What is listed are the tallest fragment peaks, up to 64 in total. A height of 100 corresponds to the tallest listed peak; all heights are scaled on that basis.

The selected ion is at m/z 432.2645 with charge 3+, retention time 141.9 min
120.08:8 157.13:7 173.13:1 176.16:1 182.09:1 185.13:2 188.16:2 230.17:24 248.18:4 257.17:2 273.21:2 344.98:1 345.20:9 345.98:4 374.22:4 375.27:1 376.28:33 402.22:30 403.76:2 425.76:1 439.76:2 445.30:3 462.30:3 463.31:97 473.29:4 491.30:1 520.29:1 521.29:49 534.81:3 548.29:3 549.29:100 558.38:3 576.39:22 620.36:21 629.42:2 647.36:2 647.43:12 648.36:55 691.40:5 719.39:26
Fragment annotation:
120.08 F immonium
157.13 int AL-28
185.13 int AL
230.17 whole tag
345.20 b1
374.22 a2
376.28 y1
402.22 b2
445.30 y2-18
463.31 y2
521.29 a3
549.29 b3
558.38 y3-18
576.39 y3
620.36 a4
629.42 y4-18
647.43 y4
648.36 b4
691.40 a5
719.39 b5
Possible sequences:
1) [TMT6plex]-DGFVALSK[TMT6plex]	99%
Mods: a TMT 6/10/11-plex tag on the N-terminus and a TMT 6/10/11-plex tag on K8
Molecular formula: C54[13C]8H101N11[15N]2O16
Mass error: +1.4 ppm
Protein: ATP-dependent RNA helicase DDX1 (DDX1, Q92499)
Species: Homo sapiens
Precursor neutral mass: 1293.772 Da

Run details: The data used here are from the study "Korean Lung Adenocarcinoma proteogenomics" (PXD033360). Organism: Homo sapiens. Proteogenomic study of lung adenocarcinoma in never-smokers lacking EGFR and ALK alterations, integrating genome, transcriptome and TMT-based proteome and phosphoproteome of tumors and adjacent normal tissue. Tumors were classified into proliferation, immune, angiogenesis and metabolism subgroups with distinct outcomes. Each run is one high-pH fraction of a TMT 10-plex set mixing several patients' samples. Sample conditions: material: lung tissue; clinical group: never-smoker lung adenocarcinoma without EGFR or ALK alteration; extract: tryptic peptides, high-pH reversed-phase fraction, global proteome; fraction: 8. Enzyme: trypsin. Recorded with HCD fragmentation (instrument: Q Exactive).